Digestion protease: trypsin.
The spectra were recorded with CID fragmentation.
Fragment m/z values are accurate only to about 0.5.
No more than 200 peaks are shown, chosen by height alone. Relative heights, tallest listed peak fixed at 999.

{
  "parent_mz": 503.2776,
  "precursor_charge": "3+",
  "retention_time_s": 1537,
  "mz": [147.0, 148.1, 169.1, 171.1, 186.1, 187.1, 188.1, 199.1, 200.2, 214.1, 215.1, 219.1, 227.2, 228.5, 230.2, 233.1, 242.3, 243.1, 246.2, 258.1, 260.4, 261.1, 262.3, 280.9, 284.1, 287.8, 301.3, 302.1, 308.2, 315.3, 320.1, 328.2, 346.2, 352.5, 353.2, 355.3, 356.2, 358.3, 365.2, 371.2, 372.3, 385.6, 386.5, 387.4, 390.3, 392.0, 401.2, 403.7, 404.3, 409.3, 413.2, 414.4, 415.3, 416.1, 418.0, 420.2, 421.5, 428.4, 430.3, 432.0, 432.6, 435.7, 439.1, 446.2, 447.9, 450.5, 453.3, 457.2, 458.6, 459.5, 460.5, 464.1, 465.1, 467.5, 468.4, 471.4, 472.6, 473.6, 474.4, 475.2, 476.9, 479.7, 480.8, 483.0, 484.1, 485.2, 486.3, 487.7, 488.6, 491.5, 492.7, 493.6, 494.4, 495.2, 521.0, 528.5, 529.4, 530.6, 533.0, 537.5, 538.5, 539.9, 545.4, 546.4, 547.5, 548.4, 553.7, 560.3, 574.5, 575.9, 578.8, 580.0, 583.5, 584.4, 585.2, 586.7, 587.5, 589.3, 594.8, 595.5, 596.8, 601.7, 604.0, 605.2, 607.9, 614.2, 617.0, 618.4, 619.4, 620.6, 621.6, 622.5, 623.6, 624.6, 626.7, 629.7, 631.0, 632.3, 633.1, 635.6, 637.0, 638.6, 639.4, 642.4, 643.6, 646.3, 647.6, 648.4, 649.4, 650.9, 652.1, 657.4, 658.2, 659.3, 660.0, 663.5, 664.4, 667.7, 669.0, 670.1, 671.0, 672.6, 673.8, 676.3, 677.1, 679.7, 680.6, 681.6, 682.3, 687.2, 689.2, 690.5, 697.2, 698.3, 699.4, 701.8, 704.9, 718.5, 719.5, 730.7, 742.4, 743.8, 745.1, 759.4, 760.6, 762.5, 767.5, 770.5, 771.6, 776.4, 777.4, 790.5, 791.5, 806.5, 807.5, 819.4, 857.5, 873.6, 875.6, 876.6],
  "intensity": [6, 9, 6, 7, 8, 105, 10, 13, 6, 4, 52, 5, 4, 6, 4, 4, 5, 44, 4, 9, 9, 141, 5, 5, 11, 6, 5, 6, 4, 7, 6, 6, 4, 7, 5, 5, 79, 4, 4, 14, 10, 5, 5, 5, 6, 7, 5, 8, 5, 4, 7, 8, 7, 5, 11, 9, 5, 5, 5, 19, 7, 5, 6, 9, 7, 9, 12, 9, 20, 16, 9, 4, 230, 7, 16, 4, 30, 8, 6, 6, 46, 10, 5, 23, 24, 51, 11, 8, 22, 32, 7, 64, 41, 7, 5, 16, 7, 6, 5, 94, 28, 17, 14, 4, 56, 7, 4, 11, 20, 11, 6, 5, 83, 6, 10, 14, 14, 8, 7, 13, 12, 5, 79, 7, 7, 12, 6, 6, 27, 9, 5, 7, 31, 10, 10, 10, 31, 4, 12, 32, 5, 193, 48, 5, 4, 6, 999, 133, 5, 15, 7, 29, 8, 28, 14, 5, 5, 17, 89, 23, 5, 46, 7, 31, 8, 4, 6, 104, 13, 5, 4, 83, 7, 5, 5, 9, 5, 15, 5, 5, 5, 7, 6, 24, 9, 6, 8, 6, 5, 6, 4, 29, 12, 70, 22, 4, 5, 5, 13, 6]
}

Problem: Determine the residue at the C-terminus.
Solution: Lysine, i.e. K.

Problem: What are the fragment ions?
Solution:
187.1 a(2)
215.1 b(2)
465.1 y(12)(3+) or y(8)-H2O(2+)
547.5 y(9)(2+)
604.0 y(10)(2+)
631.0 b(11)(2+)
638.6 y(11)-H2O(2+)
647.6 y(11)(2+)
681.6 b(12)(2+)
790.5 y(7)
791.5 y(7) M+1

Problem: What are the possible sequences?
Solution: DVSIFRSERGLTK
Probability correct: 98%
Other contenders: n/a

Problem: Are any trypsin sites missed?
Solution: The peptide has 2, after R6 and R9.

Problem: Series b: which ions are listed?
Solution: b2, b11 and b12.

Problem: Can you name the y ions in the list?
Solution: y7, y9, y10 and y11.

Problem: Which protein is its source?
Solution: Iron-sulfur cluster assembly protein SufB (sufB, O32162), residues 19 to 31.